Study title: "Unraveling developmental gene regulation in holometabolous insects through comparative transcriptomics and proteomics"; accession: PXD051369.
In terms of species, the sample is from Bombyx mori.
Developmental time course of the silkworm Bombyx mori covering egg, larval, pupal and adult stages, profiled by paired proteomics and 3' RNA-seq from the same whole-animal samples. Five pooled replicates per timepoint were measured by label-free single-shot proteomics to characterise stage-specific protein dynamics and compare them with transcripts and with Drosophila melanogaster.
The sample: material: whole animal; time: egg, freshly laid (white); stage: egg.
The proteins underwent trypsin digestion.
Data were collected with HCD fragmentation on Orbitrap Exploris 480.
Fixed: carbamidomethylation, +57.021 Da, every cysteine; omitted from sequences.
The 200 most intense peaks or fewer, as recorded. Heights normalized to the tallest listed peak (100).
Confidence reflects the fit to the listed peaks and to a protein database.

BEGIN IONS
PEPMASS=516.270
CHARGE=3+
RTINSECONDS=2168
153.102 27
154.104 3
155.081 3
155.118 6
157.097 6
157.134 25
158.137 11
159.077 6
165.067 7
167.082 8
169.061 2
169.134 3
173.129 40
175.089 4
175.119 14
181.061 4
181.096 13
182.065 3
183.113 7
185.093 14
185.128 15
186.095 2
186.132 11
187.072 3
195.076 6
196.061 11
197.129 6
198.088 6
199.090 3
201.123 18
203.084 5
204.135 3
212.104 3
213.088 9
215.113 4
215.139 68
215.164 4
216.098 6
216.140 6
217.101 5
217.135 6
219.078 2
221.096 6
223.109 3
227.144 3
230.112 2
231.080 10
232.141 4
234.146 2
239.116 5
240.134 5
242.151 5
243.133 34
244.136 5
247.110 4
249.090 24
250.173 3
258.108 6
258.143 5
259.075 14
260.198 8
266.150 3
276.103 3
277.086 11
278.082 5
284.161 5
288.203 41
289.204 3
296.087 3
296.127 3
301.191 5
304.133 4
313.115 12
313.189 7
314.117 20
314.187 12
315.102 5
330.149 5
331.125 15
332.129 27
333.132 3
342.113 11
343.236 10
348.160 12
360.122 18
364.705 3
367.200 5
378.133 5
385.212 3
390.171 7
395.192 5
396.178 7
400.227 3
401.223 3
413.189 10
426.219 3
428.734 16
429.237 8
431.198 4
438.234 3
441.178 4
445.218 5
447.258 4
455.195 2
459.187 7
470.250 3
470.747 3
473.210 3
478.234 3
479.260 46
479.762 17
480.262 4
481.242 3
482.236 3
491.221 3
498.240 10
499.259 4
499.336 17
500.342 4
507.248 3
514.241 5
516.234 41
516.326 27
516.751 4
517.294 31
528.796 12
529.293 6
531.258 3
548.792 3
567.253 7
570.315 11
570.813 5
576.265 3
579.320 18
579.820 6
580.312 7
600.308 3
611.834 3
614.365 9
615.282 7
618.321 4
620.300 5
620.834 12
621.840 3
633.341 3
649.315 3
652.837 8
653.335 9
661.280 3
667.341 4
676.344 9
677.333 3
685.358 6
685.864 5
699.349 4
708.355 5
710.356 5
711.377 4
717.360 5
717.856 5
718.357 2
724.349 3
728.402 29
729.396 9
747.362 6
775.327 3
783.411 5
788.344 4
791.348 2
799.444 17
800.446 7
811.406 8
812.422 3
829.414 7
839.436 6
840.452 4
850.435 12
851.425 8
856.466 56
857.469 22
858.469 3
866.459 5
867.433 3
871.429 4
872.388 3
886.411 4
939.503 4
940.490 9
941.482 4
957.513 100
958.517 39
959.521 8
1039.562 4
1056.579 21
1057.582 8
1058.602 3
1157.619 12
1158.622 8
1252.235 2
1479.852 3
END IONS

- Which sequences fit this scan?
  {"IEM(ox)TVTGANDRPVK": "secure"}

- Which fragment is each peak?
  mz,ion
957.513,y9
215.139,a2
856.466,y8
479.260,y9++
173.129,internal TV-CO
958.517,y9 13C
243.133,b2
728.402,y6
249.090,internal M(ox)T
857.469,y8 13C
1056.579,y10
201.123,internal TV
579.320,y11++
360.122,internal EM(ox)T-H2O
799.444,y7
499.336,y4
479.762,y9++ 13C
428.734,y8++
259.075,internal EM(ox)-H2O
1157.619,y11
528.796,y10++
348.160,internal M(ox)TV
620.834,y12-CH4SO++
277.086,internal EM(ox)
570.315,y11-H2O++
343.236,y3
231.080,internal M(ox)T-H2O
940.490,y9-NH3
614.365,y5
653.335,y12++ 13C
1158.622,y11 13C
652.837,y12++
429.237,y8++ 13C
1057.582,y10 13C
959.521,y9 13C2
390.171,b3
183.113,internal TV-H2O
800.446,y7 13C
159.077,internal TG
529.293,y10++ 13C
579.820,y11++ 13C
197.129,internal PV
221.096,internal M(ox)T-CO
685.358,y13-CH4SO++
216.140,a2 13C
839.436,y8-NH3
244.136,b2 13C
708.355,y13-H2O++
570.813,y11-H2O++ 13C
378.133,internal EM(ox)T
717.360,y13++
717.856,y13++ 13C
330.149,internal M(ox)TV-H2O
685.864,y13-CH4SO++ 13C
500.342,y4 13C
1039.562,y10-NH3
939.503,y9-H2O
480.262,y9++ 13C2
711.377,y6-NH3
858.469,y8 13C2
400.227,y7++
473.210,b4-H2O
364.705,y6++
212.104,internal TGA-H2O
250.173,y4++
491.221,b4
169.134,internal PV-CO
470.747,y9-NH3++
470.250,y9-H2O++
718.357,y13++ 13C2
230.112,internal TGA